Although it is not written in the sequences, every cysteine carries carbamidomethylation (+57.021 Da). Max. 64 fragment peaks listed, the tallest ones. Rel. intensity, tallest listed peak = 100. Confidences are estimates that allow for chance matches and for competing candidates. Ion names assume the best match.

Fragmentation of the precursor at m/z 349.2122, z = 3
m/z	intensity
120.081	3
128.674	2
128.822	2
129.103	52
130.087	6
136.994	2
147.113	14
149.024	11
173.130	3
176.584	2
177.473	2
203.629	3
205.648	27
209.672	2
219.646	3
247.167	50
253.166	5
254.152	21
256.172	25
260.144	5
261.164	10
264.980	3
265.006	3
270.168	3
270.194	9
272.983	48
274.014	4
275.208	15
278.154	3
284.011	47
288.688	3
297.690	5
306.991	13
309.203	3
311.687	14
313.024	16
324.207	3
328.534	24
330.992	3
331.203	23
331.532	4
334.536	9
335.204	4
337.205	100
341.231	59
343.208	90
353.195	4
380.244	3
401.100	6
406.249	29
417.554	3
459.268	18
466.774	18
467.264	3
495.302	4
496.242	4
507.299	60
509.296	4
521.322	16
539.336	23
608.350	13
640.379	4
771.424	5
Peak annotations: y1-H2O at 129.103, y1-NH3 at 130.087, y1 at 147.113, y3^2+ at 203.629, b4^2+ at 219.646, b2-NH3 at 253.166, y4^2+ at 254.152, internal-MK at 260.144, b5-H2O^2+ at 261.164, b5^2+ at 270.168, b2 at 270.194, y2 at 275.208, b6-H2O^2+ at 311.687, b3-NH3 at 324.207, b3 at 341.231, prec-H2O^3+ at 343.208, y3 at 406.249, y8^2+ at 466.774, y4 at 507.299, b5-H2O at 521.322, b5 at 539.336, y5 at 608.350, b6 at 640.379, b7 at 771.424
Matches:
  IRAPTTMKK - 99%
Molecular formula: C45H84N14O12S
Monoisotopic mass: 1044.6114 Da
Error: +3.2 ppm
Observed mass: 1044.615 Da

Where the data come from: The sample comes from Homo sapiens. Digestion of the proteins employed trypsin. Note that fragmentation was by HCD.